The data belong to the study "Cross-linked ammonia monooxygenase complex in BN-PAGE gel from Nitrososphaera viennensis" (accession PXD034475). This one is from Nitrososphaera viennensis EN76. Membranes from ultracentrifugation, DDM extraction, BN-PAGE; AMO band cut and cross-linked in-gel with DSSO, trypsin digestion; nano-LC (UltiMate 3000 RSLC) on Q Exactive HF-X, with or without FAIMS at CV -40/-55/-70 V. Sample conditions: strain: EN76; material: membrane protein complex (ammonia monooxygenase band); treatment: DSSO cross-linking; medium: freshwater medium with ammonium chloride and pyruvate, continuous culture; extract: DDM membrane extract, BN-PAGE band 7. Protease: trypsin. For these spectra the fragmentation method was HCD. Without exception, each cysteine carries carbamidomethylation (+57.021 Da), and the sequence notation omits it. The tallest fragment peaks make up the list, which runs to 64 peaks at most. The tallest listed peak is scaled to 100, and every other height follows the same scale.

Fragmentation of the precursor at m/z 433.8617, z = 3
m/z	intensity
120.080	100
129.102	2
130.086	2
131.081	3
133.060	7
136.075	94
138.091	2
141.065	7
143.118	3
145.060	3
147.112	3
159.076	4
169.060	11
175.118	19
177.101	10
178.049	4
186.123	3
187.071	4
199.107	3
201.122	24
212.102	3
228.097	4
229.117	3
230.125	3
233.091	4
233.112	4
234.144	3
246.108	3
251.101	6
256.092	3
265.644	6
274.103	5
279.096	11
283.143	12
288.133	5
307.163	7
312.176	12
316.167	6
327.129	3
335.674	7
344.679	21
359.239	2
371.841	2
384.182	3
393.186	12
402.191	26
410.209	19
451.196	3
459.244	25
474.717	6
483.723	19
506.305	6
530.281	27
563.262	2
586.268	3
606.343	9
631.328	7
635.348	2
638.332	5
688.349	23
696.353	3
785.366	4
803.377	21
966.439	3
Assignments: y1 = 175.118, y2 = 312.176, y3 = 459.244, y3 2+ = 230.125, y4 = 530.281, y4 2+ = 265.644, y5 = 631.328, y5 2+ = 316.167, y6 = 688.349, y6 2+ = 344.679, y7 = 803.377, y7 2+ = 402.191, y8 = 966.439, y8 2+ = 483.723, y9 3+ = 371.841, b2 = 187.071, y5-H2O 2+ = 307.163, y6-H2O 2+ = 335.674, y7-H2O = 785.366, y7-H2O 2+ = 393.186, y8-H2O 2+ = 474.717, b2-H2O = 169.060, a2 = 159.076, internal-YD-CO = 251.101, internal-DGT-H2O = 256.092, internal-DGT = 274.103, internal-YD = 279.096, Imm-F = 120.080, Imm-Y = 136.075
Peptide candidates:
1. EGFYDGTAFHR - 99%
PTMs: none; Precursor mass error: -3.6 ppm; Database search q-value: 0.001; Taxon: Nitrososphaera viennensis; Precursor neutral mass: 1298.563 Da; Termini: one end was not made by the enzyme